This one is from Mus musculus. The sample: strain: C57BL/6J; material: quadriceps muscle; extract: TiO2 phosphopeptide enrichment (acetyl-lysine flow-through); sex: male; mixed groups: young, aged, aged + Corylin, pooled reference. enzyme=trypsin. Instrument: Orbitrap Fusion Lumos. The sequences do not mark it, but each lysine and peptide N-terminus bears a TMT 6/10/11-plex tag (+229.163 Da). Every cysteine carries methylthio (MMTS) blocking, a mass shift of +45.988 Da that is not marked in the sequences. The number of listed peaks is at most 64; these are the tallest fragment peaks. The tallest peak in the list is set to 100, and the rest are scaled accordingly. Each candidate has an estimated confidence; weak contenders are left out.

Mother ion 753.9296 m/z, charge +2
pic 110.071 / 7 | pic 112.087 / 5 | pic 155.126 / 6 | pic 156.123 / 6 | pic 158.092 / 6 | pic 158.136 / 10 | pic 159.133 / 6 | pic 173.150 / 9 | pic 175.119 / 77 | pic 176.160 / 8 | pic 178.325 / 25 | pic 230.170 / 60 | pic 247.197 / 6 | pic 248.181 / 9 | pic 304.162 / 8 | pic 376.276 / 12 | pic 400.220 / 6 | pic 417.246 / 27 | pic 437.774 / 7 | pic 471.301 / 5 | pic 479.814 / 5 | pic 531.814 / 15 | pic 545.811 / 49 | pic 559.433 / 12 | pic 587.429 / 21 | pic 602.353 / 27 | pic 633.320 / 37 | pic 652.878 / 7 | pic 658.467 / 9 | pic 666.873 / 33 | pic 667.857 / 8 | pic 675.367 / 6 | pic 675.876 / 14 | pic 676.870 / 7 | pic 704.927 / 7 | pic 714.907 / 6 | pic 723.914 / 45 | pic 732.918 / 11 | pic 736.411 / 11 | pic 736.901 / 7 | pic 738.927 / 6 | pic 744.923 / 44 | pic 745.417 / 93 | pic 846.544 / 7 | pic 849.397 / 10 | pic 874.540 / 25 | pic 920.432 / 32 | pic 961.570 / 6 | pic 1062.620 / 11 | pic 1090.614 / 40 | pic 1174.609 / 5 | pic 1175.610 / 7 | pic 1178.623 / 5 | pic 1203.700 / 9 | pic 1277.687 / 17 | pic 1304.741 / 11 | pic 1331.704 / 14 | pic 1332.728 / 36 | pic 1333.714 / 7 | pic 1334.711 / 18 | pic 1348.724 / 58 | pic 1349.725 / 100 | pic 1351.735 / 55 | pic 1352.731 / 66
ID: KASESELER
Reliability: high, 99%
Mods: only the fixed ones | Calculated monoisotopic mass: 1505.8455 Da | Error: -0.6 ppm | Bond coverage: 7 of 8 | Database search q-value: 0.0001 | From protein: Plectin (Plec, Q9QXS1) | Residues: 2045-2053 | Neutral mass: 1505.845 Da | Stretches of unproven order: S3-E4
Peak labels:
- 112.087: imm(R-NH3)
- 158.092: y1-NH3
- 175.119: y1
- 230.170: whole tag
- 304.162: y2
- 400.220: y3-NH3
- 417.246: y3
- 437.774: b4++
- 545.811: b6++
- 559.433: a1
- 587.429: b1
- 602.353: b7++
- 633.320: y5
- 658.467: b2
- 666.873: b8++
- 744.923: precursor-H2O++
- 745.417: precursor-NH3++
- 846.544: a4
- 849.397: y7
- 874.540: b4
- 920.432: y8
- 961.570: b5
- 1062.620: a6
- 1090.614: b6
- 1203.700: b7